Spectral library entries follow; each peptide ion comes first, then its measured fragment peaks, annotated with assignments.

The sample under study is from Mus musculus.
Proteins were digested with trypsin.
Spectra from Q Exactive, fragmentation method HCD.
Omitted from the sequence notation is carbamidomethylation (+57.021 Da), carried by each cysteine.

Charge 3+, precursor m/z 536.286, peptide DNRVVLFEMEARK
115.087 = 56
120.081 = 757 imm(F)
129.066 = 77
129.103 = 443 y1-H2O
130.086 = 265 y1-NH3
136.076 = 379
144.048 = 56
147.113 = 460 y1
149.046 = 49
171.077 = 62
171.150 = 127
175.071 = 73
183.113 = 58
186.125 = 49
187.144 = 55
193.083 = 143
201.124 = 999
207.114 = 64
212.104 = 54
219.081 = 198
229.119 = 65
240.099 = 71
244.167 = 152
247.076 = 57
260.198 = 60
277.119 = 59
281.052 = 53
299.063 = 464
303.132 = 50
317.671 = 69 y5 2+
373.188 = 148 y6-H2O 2+
374.251 = 144 y3
375.201 = 51
383.242 = 67
415.039 = 145
482.728 = 48
488.308 = 67
503.113 = 76
503.297 = 219 y4
505.159 = 51
526.778 = 179
527.792 = 182
547.286 = 58
567.286 = 121 b5-NH3
575.324 = 55
577.334 = 53
584.318 = 286 b5
634.335 = 417 y5
651.374 = 131
652.228 = 69
680.268 = 66
681.363 = 64
683.371 = 54
689.870 = 451
697.401 = 383 b6
708.385 = 54
745.365 = 59 y6-H2O
763.374 = 273 y6
793.351 = 50
814.435 = 129
844.469 = 138 b7
860.449 = 68
910.446 = 182 y7
973.509 = 67 b8
Estimated probability: 99%